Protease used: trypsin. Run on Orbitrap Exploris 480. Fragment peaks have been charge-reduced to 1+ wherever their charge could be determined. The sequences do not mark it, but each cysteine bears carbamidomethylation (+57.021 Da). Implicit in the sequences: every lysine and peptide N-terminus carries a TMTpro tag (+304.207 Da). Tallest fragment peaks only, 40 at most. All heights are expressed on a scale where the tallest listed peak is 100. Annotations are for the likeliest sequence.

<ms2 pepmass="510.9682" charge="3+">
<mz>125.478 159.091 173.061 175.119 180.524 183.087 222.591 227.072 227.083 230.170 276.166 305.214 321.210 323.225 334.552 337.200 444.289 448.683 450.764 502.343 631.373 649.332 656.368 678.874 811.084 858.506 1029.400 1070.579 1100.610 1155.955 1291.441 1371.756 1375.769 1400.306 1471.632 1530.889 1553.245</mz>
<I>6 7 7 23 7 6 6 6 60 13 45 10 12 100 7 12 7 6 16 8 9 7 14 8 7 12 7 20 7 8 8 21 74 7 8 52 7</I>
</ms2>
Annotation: 175.119 is y1+ +R | 276.166 is y2+ +T | 631.373 is y5+ +LIE | 858.506 is y7+ +IN | 1070.579 is y9+ +PD | 337.200 is b3++ +RPD | 450.764 is b5++ +IN | 656.368 is b3-NH3+ | 1530.889 is parent+ | 305.214 is tag ion
Best match: RPDINLIETR (0.99)
Calculated mass: 1529.8850 Da
Error: -1.5 ppm
Intensity explained: 33%
Bonds covered: 5 of 9
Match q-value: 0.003
Precursor neutral mass: 1529.883 Da